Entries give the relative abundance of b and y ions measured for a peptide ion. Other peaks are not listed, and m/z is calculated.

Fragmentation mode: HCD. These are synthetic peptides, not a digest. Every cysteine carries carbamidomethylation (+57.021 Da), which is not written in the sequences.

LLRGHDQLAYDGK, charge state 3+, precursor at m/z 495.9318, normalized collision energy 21
147.113;3.0 "y1" | 204.134;56.0 "y2" | 289.182;5.0 "b5 2+" | 346.696;17.0 "b6 2+" | 410.725;39.0 "b7 2+" | 455.219;3.0 "y8 2+" | 467.267;32.0 "b8 2+" | 482.225;8.0 "y4" | 502.785;22.0 "b9 2+" | 553.262;25.0 "y5"
577.357;8.0 "b5" | 584.317;4.0 "b10 2+" | 630.310;3.0 "y11 2+" | 641.831;100.0 "b11 2+" | 666.346;19.0 "y6" | 670.341;6.0 "b12 2+" | 686.852;3.0 "y12 2+" | 692.384;6.0 "b6" | 794.404;5.0 "y7" | 820.442;3.0 "b7"
909.431;2.0 "y8"

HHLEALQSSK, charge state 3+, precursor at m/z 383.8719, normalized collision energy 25
147.113;34.5 "y1" | 234.145;20.7 "y2" | 259.130;32.8 "b4 2+" | 275.125;51.7 "b2" | 281.663;12.1 "y5 2+" | 294.648;36.2 "b5 2+" | 321.177;46.6 "y3" | 388.209;17.2 "b3" | 449.235;50.0 "y4" | 517.252;22.4 "b4"
562.320;32.8 "y5" | 588.289;100.0 "b5" | 633.357;43.1 "y6" | 701.373;20.7 "b6" | 762.399;5.2 "y7"

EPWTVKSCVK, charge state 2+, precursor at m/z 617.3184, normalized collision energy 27
147.113;35.0 "y1" | 227.103;13.0 "b2" | 246.181;11.0 "y2" | 406.212;11.0 "y3" | 411.231;17.0 "y7 2+" | 413.182;4.0 "b3" | 493.244;58.0 "y4" | 504.271;85.0 "y8 2+" | 514.230;6.0 "b4" | 552.797;91.0 "y9 2+"
613.298;4.0 "b5" | 621.339;100.0 "y5" | 720.407;59.0 "y6" | 821.455;70.0 "y7" | 988.456;3.0 "b8" | 1007.534;44.0 "y8" | 1087.524;7.0 "b9"

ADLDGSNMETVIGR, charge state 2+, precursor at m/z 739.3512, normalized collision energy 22
175.119;6.0 "y1" | 187.071;14.0 "b2" | 232.140;100.0 "y2" | 300.155;19.0 "b3" | 345.224;63.0 "y3" | 415.182;38.0 "b4" | 444.293;23.0 "y4" | 472.204;10.0 "b5" | 532.264;2.0 "y10 2+" | 545.341;35.0 "y5"
559.236;14.0 "b6" | 589.777;11.0 "y11 2+" | 646.319;69.0 "y12 2+" | 673.279;8.0 "b7" | 674.383;45.0 "y6" | 703.833;6.0 "y13 2+" | 804.319;13.0 "b8" | 805.424;31.0 "y7" | 919.467;41.0 "y8" | 933.362;10.0 "b9"
1006.499;24.0 "y9" | 1034.410;7.0 "b10" | 1063.520;64.0 "y10" | 1133.478;12.0 "b11" | 1178.547;52.0 "y11" | 1246.562;19.0 "b12" | 1291.631;4.0 "y12" | 1303.583;1.0 "b13"

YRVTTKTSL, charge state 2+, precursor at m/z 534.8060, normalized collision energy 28
132.102;7.0 "y1" | 219.134;46.0 "y2" | 320.182;25.0 "y3" | 375.219;6.0 "b6 2+" | 419.240;4.0 "b3" | 425.743;60.0 "b7 2+" | 448.277;6.0 "y4" | 453.274;1.0 "y8 2+" | 469.259;62.0 "b8 2+" | 520.288;11.0 "b4"
549.324;4.0 "y5" | 621.336;22.0 "b5" | 650.372;2.0 "y6" | 749.430;100.0 "b6" | 850.478;23.0 "b7" | 937.510;1.0 "b8"

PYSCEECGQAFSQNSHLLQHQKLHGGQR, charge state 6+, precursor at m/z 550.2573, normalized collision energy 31
175.119;6.0 "y1" | 261.123;13.0 "b2" | 277.643;9.0 "y5 2+" | 334.185;3.0 "y6 2+" | 348.155;13.0 "b3" | 360.199;2.0 "y3" | 398.233;4.0 "y7 2+" | 417.220;19.0 "y4" | 434.578;1.0 "y11 3+" | 462.262;6.0 "y8 2+"
472.272;4.0 "y12 3+" | 508.186;26.0 "b4" | 517.959;9.0 "y13 3+" | 530.792;17.0 "y9 2+" | 546.969;10.0 "y14 3+" | 554.279;28.0 "y5" | 584.984;20.0 "y15 3+" | 594.821;7.0 "y10 2+" | 627.670;12.0 "y16 3+" | 637.229;28.0 "b5"
651.363;35.0 "y11 2+" | 656.681;100.0 "y17 3+" | 667.363;20.0 "y6" | 705.703;31.0 "y18 3+" | 707.905;21.0 "y12 2+" | 729.382;18.0 "y19 3+" | 766.271;19.0 "b6" | 776.434;14.0 "y13 2+" | 795.458;15.0 "y7" | 819.950;12.0 "y14 2+"
876.972;15.0 "y15 2+" | 923.517;7.0 "y8" | 926.302;4.0 "b7" | 941.001;2.0 "y16 2+" | 984.517;7.0 "y17 2+" | 1060.576;3.0 "y9" | 1111.382;1.0 "b9" | 1188.635;2.0 "y10" | 1301.719;1.0 "y11"

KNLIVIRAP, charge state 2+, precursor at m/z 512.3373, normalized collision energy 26
116.071;55.0 "y1" | 187.108;5.6 "y2" | 243.145;14.6 "b2" | 343.209;10.1 "y3" | 356.229;21.3 "b3" | 419.287;7.9 "b7 2+" | 454.806;16.9 "b8 2+" | 456.293;24.7 "y4" | 469.313;18.0 "b4" | 555.361;76.4 "y5"
568.382;7.9 "b5" | 668.445;65.2 "y6" | 681.466;5.6 "b6" | 781.529;55.0 "y7" | 895.572;100.0 "y8"

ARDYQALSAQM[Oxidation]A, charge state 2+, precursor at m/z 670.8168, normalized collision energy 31
228.146;2.0 "b2" | 237.090;96.0 "y2" | 343.172;4.0 "b3" | 353.169;7.0 "b6 2+" | 365.149;24.0 "y3" | 409.711;9.0 "b7 2+" | 436.186;10.0 "y4" | 453.227;14.0 "b8 2+" | 488.746;5.0 "b9 2+" | 523.218;16.0 "y5"
552.775;8.0 "b10 2+" | 626.293;21.0 "b11 2+" | 634.294;30.0 "b5" | 635.298;8.0 "y11 2+" | 636.302;7.0 "y6" | 705.331;40.0 "b6" | 707.339;2.0 "y7" | 818.416;100.0 "b7" | 905.448;47.0 "b8" | 976.485;55.0 "b9"
1104.543;75.0 "b10"

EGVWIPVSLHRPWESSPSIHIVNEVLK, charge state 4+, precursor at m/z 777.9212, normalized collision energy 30
147.113;11.4 "y1" | 187.071;15.9 "b2" | 260.197;9.1 "y2" | 286.140;20.5 "b3" | 359.265;4.5 "y3" | 472.219;27.3 "b4" | 476.285;11.4 "y8 2+" | 585.303;13.6 "b5" | 602.351;2.3 "y5" | 624.869;9.1 "y11 2+"
701.419;13.6 "y6" | 776.753;9.1 "y20 3+" | 809.776;4.5 "y21 3+" | 814.503;11.4 "y7" | 836.445;11.4 "b22 3+" | 842.127;100.0 "y22 3+" | 879.822;9.1 "y23 3+" | 951.562;11.4 "y8" | 1064.568;4.5 "y18 2+" | 1164.627;6.8 "y20 2+"
1248.731;2.3 "y11" | 1262.687;6.8 "y22 2+"

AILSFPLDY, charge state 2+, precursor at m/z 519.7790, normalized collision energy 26
182.081;100.0 "y1" | 185.128;24.0 "b2" | 297.108;54.0 "y2" | 298.213;10.0 "b3" | 385.245;6.0 "b4" | 507.245;64.0 "y4" | 532.313;11.0 "b5" | 629.366;8.0 "b6" | 654.313;15.0 "y5" | 742.450;5.0 "b7"
854.429;8.0 "y7" | 857.477;13.0 "b8"

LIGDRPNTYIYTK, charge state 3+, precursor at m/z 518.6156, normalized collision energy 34
147.113;21.0 "y1" | 227.175;8.0 "b2" | 248.160;33.0 "y2" | 411.224;23.0 "y3" | 524.308;5.0 "y4" | 578.311;12.0 "y9 2+" | 635.825;3.0 "y10 2+" | 664.336;100.0 "y11 2+" | 687.371;2.0 "y5" | 720.878;32.0 "y12 2+"
867.468;2.0 "b8" | 999.515;5.0 "y8" | 1030.532;10.0 "b9"

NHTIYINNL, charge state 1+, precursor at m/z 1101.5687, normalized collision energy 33
246.145;2.0 "y2" | 252.109;100.0 "b2" | 353.157;82.0 "b3" | 360.188;7.0 "y3" | 466.241;52.0 "b4" | 473.272;2.0 "y4" | 629.304;67.0 "b5" | 636.335;2.0 "y5" | 742.388;22.0 "b6" | 856.431;8.0 "b7"
987.526;2.0 "y8"

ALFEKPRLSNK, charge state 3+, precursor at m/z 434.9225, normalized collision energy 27
147.113;2.0 "y1" | 185.128;12.0 "b2" | 261.156;1.0 "y2" | 357.716;3.0 "y6 2+" | 421.764;13.0 "y7 2+" | 486.285;17.0 "y8 2+" | 559.819;100.0 "y9 2+" | 578.827;2.0 "b10 2+" | 616.362;8.0 "y10 2+" | 617.373;1.0 "y5"
714.426;8.0 "y6" | 842.521;2.0 "y7"

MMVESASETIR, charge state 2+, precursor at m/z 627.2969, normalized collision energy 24
175.119;4.3 "y1" | 263.088;84.8 "b2" | 362.157;30.4 "b3" | 389.251;4.3 "y3" | 491.199;15.2 "b4" | 496.256;18.5 "y9 2+" | 518.293;6.5 "y4" | 561.777;5.4 "y10 2+" | 578.231;3.3 "b5" | 605.325;26.1 "y5"
676.362;30.4 "y6" | 763.394;72.8 "y7" | 892.437;96.7 "y8" | 991.505;100.0 "y9" | 1122.546;15.2 "y10"